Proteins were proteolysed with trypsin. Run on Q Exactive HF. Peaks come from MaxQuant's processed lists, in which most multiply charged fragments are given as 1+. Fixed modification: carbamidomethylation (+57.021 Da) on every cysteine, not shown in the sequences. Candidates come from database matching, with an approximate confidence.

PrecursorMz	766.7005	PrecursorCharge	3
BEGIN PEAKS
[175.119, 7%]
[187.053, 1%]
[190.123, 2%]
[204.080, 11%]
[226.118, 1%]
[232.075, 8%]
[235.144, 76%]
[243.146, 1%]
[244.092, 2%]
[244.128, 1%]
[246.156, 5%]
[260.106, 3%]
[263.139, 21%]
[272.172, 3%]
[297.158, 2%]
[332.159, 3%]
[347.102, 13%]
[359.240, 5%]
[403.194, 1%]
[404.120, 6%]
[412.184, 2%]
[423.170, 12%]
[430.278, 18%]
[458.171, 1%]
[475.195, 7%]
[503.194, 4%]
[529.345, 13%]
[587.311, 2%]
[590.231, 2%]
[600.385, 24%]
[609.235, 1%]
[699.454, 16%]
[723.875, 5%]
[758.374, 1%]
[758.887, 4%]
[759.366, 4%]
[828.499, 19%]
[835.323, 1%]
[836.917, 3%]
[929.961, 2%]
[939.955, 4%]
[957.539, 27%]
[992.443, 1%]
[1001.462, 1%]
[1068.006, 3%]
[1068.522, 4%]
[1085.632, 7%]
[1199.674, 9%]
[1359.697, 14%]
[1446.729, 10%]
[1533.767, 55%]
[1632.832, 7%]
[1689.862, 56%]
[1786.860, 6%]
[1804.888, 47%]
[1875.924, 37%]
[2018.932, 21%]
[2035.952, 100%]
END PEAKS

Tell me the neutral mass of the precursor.
With 1.00728 as the proton mass, (m/z − 1.00728) × 3 = 2297.080 Da.

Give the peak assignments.
175.119 (y1+ +R), 246.156 (y2+ +A), 359.240 (y3+ +L), 430.278 (y4+ +A), 529.345 (y5+ +V), 600.385 (y6+ +A), 699.454 (y7+ +V), 828.499 (y8+ +E), 957.539 (y9+ +E), 1085.632 (y10+ +K), 1199.674 (y11+ +N), 1359.697 (y12+ +C), 1446.729 (y13+ +S), 723.875 (y13++), 1533.767 (y14+ +S), 1632.832 (y15+ +V), 1689.862 (y16+ +G), 1804.888 (y17+ +D), 1875.924 (y18+ +A), 2035.952 (y19+ +C), 1068.006 (y20++ +V), 263.139 (b2+ +YV), 423.170 (b3+ +C), 609.235 (b5+ +AD), 836.917 (y16-NH3++), 1786.860 (y17-H2O+), 929.961 (y18-NH3++), 2018.932 (y19-NH3+), 235.144 (a2+), 204.080 (int(CA-CO)), 226.118 (int(GVS-H2O)), 232.075 (int(CA)), 243.146 (int(NK)), 244.092 (int(ADG)), 244.128 (int(GVS)), 260.106 (int(VC)), 347.102 (int(CAD)), 404.120 (int(CADG))

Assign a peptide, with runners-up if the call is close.
YVCADGVSSCNKEEVAVALAR - 99%